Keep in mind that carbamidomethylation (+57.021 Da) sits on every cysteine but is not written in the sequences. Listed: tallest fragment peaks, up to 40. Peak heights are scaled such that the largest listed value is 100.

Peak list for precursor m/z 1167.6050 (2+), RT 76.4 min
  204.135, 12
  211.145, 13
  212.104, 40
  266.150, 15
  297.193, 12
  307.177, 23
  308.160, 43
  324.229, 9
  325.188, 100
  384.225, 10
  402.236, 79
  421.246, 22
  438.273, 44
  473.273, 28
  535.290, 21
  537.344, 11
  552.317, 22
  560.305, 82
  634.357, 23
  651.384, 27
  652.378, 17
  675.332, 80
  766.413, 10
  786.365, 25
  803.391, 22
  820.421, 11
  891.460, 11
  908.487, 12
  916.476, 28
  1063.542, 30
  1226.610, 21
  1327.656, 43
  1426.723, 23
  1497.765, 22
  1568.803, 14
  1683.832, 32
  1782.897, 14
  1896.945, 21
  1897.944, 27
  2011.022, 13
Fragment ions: 204.135 -> y2; 402.236 -> y4; 473.273 -> y5; 560.305 -> y6; 675.332 -> y7; 803.391 -> y8; 916.476 -> y9; 1063.542 -> y10; 1226.610 -> y11; 1327.656 -> y12; 1426.723 -> y13; 1497.765 -> y14; 1568.803 -> y15; 1683.832 -> y16; 1782.897 -> y17; 1896.945 -> y18; 212.104 -> b2; 325.188 -> b3; 438.273 -> b4; 552.317 -> b5; 651.384 -> b6; 766.413 -> b7; 908.487 -> b9; 384.225 -> y4-H2O; 786.365 -> y8-NH3; 307.177 -> b3-H2O; 308.160 -> b3-NH3; 421.246 -> b4-NH3; 535.290 -> b5-NH3; 634.357 -> b6-NH3; 820.421 -> b8-NH3; 891.460 -> b9-NH3; 297.193 -> a3; 211.145 -> PL internal; 324.229 -> PLL internal; 537.344 -> PLLNV internal; 1897.944 -> y18 isotope
Proposed peptide: NPLLNVDAAVTYFLQN(deam)SAPTGK (firm, 99%)
Modifications: deamidation on N16
Formula: C105H164N26O34
Precursor mass error: +2.2 ppm
Backbone bonds with an ion: 18 of 21
Measured neutral mass: 2333.195 Da

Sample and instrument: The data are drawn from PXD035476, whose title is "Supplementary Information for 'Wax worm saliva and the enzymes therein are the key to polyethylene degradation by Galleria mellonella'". The sample is from Galleria mellonella. The sample: material: saliva; time: larva; medium: beeswax. Protease: trypsin. The mass spectrometer was Q Exactive HF.